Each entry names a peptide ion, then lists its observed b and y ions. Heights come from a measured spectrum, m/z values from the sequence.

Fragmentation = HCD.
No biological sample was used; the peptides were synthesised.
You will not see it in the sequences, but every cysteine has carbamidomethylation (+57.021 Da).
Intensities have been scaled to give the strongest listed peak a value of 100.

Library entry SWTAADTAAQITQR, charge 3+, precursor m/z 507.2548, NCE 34
	(175.12 45) (y1)
	(202.62 2) (y3++)
	(259.16 3) (y4++)
	(274.12 44) (b2)
	(303.18 19) (y2)
	(323.19 2) (y5++)
	(375.17 8) (b3)
	(404.23 97) (y3)
	(446.20 5) (b4)
	(517.24 6) (b5)
	(517.31 100) (y4)
	(632.27 6) (b6)
	(645.37 79) (y5)
	(716.40 78) (y6)
	(733.32 11) (b7)
	(787.44 27) (y7)
	(804.35 2) (b8)
	(875.39 1) (b9)
	(888.49 15) (y8)
	(1003.52 15) (y9)
	(1074.55 17) (y10)

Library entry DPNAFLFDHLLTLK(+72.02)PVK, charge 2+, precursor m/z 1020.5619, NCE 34
	(147.11 35) (y1)
	(213.09 16) (b2)
	(246.18 14) (y2)
	(327.13 37) (b3)
	(343.23 100) (y3)
	(398.17 58) (b4)
	(543.35 34) (y4)
	(545.24 33) (b5)
	(560.86 2) (y9++)
	(656.43 7) (y5)
	(658.32 18) (b6)
	(748.45 3) (y12++)
	(757.48 16) (y6)
	(805.39 9) (b7)
	(821.98 2) (y13++)
	(857.50 4) (y14++)
	(870.57 18) (y7)
	(920.41 4) (b8)
	(963.05 7) (y16++)
	(983.65 11) (y8)
	(1057.47 13) (b9)
	(1120.71 15) (y9)
	(1170.56 15) (b10)
	(1235.74 12) (y10)
	(1283.64 11) (b11)
	(1382.80 24) (y11)
	(1384.69 5) (b12)
	(1495.89 14) (y12)
	(1497.77 7) (b13)
	(1642.96 7) (y13)
	(1697.89 6) (b14)
	(1713.99 2) (y14)
	(1828.04 2) (y15)

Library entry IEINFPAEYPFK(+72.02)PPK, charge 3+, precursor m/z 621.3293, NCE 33
	(147.11 7) (y1)
	(243.13 14) (b2)
	(244.17 16) (y2)
	(341.22 100) (y3)
	(356.22 4) (b3)
	(393.23 40) (y6++)
	(470.26 6) (b4)
	(474.76 3) (y7++)
	(541.33 17) (y4)
	(617.33 19) (b5)
	(623.33 2) (y10++)
	(688.40 12) (y5)
	(714.38 1) (b6)
	(785.46 56) (y6)
	(914.46 6) (b8)
	(948.52 9) (y7)
	(1077.56 3) (y8)
	(1148.60 2) (y9)
	(1245.65 4) (y10)

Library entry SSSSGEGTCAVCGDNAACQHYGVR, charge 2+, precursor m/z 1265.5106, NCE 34
	(175.12 50) (y1)
	(331.21 56) (y3)
	(494.27 40) (y4)
	(631.33 63) (y5)
	(919.42 45) (y7)
	(1061.49 27) (y9)
	(1175.54 59) (y10)
	(1290.56 30) (y11)
	(1347.59 59) (y12)
	(1507.62 100) (y13)
	(1606.68 49) (y14)

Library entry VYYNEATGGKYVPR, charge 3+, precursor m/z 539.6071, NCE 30
	(175.12 3) (y1)
	(263.14 16) (b2)
	(272.17 12) (y2)
	(371.24 4) (y3)
	(388.72 2) (y7++)
	(439.25 5) (y8++)
	(474.77 9) (y9++)
	(534.30 7) (y4)
	(539.29 24) (y10++)
	(596.31 34) (y11++)
	(662.40 1) (y5)
	(677.84 100) (y12++)
	(719.42 3) (y6)
	(759.37 33) (y13++)
	(776.44 11) (y7)
	(877.49 12) (y8)
	(948.53 8) (y9)
	(1077.57 4) (y10)
	(1083.51 2) (b10)
	(1191.61 2) (y11)